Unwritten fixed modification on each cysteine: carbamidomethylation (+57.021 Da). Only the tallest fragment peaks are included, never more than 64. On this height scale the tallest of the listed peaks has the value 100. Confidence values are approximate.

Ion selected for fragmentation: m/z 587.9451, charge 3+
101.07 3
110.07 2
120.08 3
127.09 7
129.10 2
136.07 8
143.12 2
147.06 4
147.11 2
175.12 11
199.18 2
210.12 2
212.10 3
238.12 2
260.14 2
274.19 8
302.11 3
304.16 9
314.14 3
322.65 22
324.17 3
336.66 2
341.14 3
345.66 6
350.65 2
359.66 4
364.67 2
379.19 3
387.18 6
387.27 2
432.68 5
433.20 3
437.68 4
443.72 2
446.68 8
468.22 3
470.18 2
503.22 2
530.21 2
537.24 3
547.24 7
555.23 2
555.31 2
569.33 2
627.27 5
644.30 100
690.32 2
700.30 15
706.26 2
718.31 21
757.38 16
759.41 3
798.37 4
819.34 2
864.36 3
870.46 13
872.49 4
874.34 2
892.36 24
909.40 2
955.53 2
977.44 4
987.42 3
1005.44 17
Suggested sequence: unknown
Measured neutral mass: 1760.813 Da

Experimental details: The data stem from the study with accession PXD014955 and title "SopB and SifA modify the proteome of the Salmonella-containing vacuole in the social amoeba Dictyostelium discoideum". Organisms in this study: Dictyostelium discoideum and Salmonella enterica subsp. enterica serovar Typhimurium str. 14028S. Conditions of this sample: fraction: gel slice 3. The peptides come from proteins digested with trypsin. For these measurements the instrument was Q Exactive and fragmentation was done by HCD.